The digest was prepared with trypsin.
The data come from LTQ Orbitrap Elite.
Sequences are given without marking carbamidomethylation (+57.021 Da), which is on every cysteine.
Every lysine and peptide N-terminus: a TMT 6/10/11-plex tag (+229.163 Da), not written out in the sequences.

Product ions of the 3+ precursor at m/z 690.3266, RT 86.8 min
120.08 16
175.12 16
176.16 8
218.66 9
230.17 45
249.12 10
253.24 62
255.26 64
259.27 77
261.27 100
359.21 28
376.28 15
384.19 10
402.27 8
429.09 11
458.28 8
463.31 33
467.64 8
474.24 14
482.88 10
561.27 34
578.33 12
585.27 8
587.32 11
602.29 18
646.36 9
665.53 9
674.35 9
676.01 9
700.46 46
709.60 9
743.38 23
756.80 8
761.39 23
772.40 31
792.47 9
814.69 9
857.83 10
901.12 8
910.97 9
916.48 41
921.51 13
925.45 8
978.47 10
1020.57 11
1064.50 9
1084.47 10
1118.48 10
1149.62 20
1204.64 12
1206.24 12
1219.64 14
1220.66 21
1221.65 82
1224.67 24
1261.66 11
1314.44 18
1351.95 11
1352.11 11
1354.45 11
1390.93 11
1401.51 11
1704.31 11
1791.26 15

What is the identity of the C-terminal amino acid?
Arginine (R)

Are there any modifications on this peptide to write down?
None to report.

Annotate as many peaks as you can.
230.17 = cleaved tag, 561.27 = b3, 772.40 = y7, 359.21 = b1, 761.39 = b5, 743.38 = b5-18, 602.29 = y5, 175.12 = y1, 474.24 = b2, 384.19 = y3-17, 674.35 = b4, 646.36 = a4, 585.27 = y5-17

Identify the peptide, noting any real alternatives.
EDSLSSTSTCGLNSPER, probability 99%